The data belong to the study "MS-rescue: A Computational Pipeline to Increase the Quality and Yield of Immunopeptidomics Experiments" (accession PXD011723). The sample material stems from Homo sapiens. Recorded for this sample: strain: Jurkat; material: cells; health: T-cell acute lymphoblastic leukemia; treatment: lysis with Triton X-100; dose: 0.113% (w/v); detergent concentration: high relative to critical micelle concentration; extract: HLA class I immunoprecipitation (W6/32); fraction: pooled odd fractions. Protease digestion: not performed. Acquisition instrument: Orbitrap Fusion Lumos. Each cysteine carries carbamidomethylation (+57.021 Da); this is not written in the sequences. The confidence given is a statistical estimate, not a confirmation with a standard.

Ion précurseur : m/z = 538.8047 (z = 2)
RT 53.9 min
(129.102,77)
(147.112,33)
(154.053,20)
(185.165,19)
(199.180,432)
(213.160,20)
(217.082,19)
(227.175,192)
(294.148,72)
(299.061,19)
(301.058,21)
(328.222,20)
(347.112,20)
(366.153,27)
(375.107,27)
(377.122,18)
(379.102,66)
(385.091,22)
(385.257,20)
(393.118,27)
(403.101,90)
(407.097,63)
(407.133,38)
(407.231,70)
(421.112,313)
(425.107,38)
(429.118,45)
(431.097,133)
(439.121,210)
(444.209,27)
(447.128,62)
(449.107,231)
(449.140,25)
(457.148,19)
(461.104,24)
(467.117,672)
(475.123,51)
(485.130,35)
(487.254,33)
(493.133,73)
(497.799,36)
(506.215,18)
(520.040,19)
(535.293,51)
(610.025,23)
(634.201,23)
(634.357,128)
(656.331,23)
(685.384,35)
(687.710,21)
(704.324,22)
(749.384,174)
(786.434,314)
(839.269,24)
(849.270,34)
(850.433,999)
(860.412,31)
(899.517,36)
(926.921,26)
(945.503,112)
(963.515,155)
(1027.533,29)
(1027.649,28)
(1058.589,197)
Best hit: LLTDVQLM[+15.9949]K
How sure: 0.99
Chemical formula: C47H85N11O15S
Calculated monoisotopic mass: 1075.5947 Da
Error: +0.1 ppm
Bonds covered: 8 of 8
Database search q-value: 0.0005
Protein: Heat shock factor protein 1 (HSF1, Q00613)
Measured neutral mass: 1075.595 Da
Order taken from the database: none
Interpreted peaks:
(129.102,77) <y1-H2O>
(147.112,33) <y1>
(154.053,20) <?>
(185.165,19) <?>
(199.180,432) <a2>
(213.160,20) <?>
(217.082,19) <int. TD>
(227.175,192) <b2>
(294.148,72) <y2>
(299.061,19) <?>
(301.058,21) <?>
(328.222,20) <b3>
(347.112,20) <?>
(366.153,27) <?>
(375.107,27) <?>
(377.122,18) <?>
(379.102,66) <?>
(385.091,22) <?>
(385.257,20) <?>
(393.118,27) <?>
(403.101,90) <?>
(407.097,63) <?>
(407.133,38) <?>
(407.231,70) <y3>
(421.112,313) <?>
(425.107,38) <?>
(429.118,45) <?>
(431.097,133) <?>
(439.121,210) <?>
(444.209,27) <int. TDVQ>
(447.128,62) <?>
(449.107,231) <?>
(449.140,25) <?>
(457.148,19) <?>
(461.104,24) <?>
(467.117,672) <?>
(475.123,51) <?>
(485.130,35) <?>
(487.254,33) <?>
(493.133,73) <?>
(497.799,36) <?>
(506.215,18) <?>
(520.040,19) <?>
(535.293,51) <y4>
(610.025,23) <?>
(634.201,23) <?>
(634.357,128) <y5>
(656.331,23) <?>
(685.384,35) <y6-CH4SO>
(687.710,21) <?>
(704.324,22) <?>
(749.384,174) <y6>
(786.434,314) <y7-CH4SO>
(839.269,24) <?>
(849.270,34) <?>
(850.433,999) <y7>
(860.412,31) <?>
(899.517,36) <y8-CH4SO>
(926.921,26) <?>
(945.503,112) <y8-H2O>
(963.515,155) <y8>
(1027.533,29) <?>
(1027.649,28) <?>
(1058.589,197) <?>